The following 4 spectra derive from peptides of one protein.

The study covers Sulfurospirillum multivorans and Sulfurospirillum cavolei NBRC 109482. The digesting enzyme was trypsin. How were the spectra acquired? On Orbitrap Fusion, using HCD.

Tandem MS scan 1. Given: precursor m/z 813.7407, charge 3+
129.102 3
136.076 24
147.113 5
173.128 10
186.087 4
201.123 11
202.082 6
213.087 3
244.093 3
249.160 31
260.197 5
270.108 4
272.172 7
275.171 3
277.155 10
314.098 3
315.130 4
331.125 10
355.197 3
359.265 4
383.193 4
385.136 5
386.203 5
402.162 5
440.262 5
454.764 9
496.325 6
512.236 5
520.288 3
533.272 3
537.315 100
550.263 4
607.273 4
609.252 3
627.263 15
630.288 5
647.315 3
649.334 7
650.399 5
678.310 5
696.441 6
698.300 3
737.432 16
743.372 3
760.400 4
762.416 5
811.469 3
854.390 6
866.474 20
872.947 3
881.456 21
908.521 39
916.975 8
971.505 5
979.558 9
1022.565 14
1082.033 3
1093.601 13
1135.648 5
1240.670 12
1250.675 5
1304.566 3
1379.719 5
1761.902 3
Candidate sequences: {"LYSNEAPDGLEDLNPDSLHVIK": 0.99}
Labelled peaks:
y1-H2O: 129.102
imm Y: 136.076
y1: 147.113
a2: 249.160
y2: 260.197
PDG internal: 270.108
b2: 277.155
NEA internal: 315.130
SNE internal: 331.125
y3: 359.265
PDGL internal: 383.193
SNEA internal: 402.162
y8 2+: 454.764
y4: 496.325
PDGLE internal: 512.236
PDSLH internal: 550.263
b5: 607.273
PDGLED internal: 627.263
PDSLHV internal: 649.334
b6: 678.310
y6: 696.441
y7: 811.469
y16-NH3 2+: 872.947
y16 2+: 881.456
y8: 908.521
y17 2+: 916.975
y9: 1022.565
y20 2+: 1082.033
y10: 1135.648
y11: 1250.675
b12: 1304.566
y12: 1379.719
y16: 1761.902
Probably co-isolated: SLGQFNLESIPPAPR, 2+, precursor 813.44. Ions: b2 201.123, y2 272.172, b4 386.203, y4 440.262, b5 533.272, y5 537.315, b6 647.315, y6 650.399, y7 737.432, b7 760.400, y8 866.474, y9 979.558, y10 1093.601, y11 1240.670

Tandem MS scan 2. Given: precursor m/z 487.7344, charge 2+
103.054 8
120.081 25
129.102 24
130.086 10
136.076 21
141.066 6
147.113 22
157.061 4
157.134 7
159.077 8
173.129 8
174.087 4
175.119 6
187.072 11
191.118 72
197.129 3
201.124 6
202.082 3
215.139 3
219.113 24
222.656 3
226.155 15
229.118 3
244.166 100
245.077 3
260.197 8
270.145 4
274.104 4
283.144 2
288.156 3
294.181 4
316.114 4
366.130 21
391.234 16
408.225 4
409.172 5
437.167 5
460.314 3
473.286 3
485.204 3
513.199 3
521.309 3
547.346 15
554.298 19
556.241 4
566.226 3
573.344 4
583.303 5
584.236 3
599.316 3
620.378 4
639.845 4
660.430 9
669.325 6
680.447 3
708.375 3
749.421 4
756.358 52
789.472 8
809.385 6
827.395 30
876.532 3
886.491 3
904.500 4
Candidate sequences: {"FASDYFPK": 0.99}
Labelled peaks:
imm F: 120.081
y1-H2O: 129.102
y1-NH3: 130.086
imm Y: 136.076
AS-H2O internal: 141.066
y1: 147.113
AS internal: 159.077
a2: 191.118
b2: 219.113
y2-H2O: 226.155
y2: 244.166
ASD internal: 274.104
SDY internal: 366.130
y3: 391.234
ASDY internal: 437.167
SDYF internal: 513.199
y4: 554.298
a5: 556.241
b5-H2O: 566.226
b5: 584.236
y5: 669.325
y6: 756.358
y7-H2O: 809.385
y7: 827.395
Probably co-isolated: ADEISSIIK, 2+, precursor 488.27. Ions: b2 187.072, y2 260.197, b3 316.114, y4 460.314, y5 547.346, y6 660.430, y7 789.472, y8 904.500

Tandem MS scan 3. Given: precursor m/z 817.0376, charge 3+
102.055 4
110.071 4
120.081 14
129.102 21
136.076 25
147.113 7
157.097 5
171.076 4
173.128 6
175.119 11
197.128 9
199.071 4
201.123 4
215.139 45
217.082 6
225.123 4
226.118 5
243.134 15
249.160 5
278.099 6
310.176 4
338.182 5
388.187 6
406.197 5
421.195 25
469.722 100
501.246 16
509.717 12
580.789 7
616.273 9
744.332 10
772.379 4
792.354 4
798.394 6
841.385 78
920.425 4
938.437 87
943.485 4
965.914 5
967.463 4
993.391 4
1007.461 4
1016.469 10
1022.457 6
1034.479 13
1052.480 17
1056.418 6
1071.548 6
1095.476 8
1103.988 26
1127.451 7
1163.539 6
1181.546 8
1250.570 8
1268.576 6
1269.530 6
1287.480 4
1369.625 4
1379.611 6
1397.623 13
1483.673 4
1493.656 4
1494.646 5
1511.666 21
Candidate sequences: {"EIYIERDDFSENPPQDYYR": 0.99}
Labelled peaks:
a1: 102.055
imm F: 120.081
imm Y: 136.076
y1: 175.119
SE-H2O internal: 199.071
a2: 215.139
SE internal: 217.082
b2-H2O: 225.123
PQ internal: 226.118
b2: 243.134
y2: 338.182
b3-H2O: 388.187
b3: 406.197
y6 2+: 421.195
y7 2+: 469.722
y3: 501.246
y4: 616.273
y5: 744.332
y6: 841.385
y7-H2O: 920.425
y7: 938.437
y15 2+: 965.914
b8-H2O: 1016.469
y16 2+: 1022.457
b8: 1034.479
y8: 1052.480
y17-NH3 2+: 1095.476
y17 2+: 1103.988
b9-H2O: 1163.539
b9: 1181.546
b10-H2O: 1250.570
b10: 1268.576
a11: 1369.625
b11-H2O: 1379.611
b11: 1397.623
a12: 1483.673
b12-H2O: 1493.656
b12-NH3: 1494.646
b12: 1511.666

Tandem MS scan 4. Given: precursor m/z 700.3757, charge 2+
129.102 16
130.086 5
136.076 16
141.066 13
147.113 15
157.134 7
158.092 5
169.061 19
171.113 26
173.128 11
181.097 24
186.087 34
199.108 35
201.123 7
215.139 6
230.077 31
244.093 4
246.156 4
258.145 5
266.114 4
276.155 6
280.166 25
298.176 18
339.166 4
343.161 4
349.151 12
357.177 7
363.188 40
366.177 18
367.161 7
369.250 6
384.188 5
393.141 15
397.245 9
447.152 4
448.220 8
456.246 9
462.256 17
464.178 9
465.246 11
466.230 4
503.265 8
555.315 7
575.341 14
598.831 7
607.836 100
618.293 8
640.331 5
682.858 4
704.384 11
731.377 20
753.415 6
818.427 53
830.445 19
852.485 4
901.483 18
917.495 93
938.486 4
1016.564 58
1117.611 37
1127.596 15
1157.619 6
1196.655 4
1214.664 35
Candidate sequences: {"ANPTVVNELVSEK": 0.99}
Labelled peaks:
y1-H2O: 129.102
y1-NH3: 130.086
y1: 147.113
a2: 158.092
b2-NH3: 169.061
PT-CO internal: 171.113
TV-CO internal: 173.128
PT-H2O internal: 181.097
b2: 186.087
PT internal: 199.108
TV internal: 201.123
NE internal: 244.093
y2-H2O: 258.145
b3-NH3: 266.114
y2: 276.155
PTV-H2O internal: 280.166
PTV internal: 298.176
NEL-H2O internal: 339.166
VNE internal: 343.161
NEL internal: 357.177
y3: 363.188
b4-H2O: 366.177
b4-NH3: 367.161
b4: 384.188
PTVV internal: 397.245
VNEL internal: 456.246
y4: 462.256
b5-H2O: 465.246
b5-NH3: 466.230
y5: 575.341
y11-H2O 2+: 598.831
y11 2+: 607.836
PTVVNE internal: 640.331
y6: 704.384
y7: 818.427
y8: 917.495
b9: 938.486
y9: 1016.564
y10: 1117.611
y11-H2O: 1196.655
y11: 1214.664

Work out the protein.
Glutamine--tRNA ligase (glnS, A0AA86AL08, Sulfurospirillum multivorans).

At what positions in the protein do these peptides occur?
FASDYFPK (95-102), EIYIERDDFSENPPQDYYR (382-400), LYSNEAPDGLEDLNPDSLHVIK (473-494), ANPTVVNELVSEK (734-746).

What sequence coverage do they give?
62 of 750 residues (8%).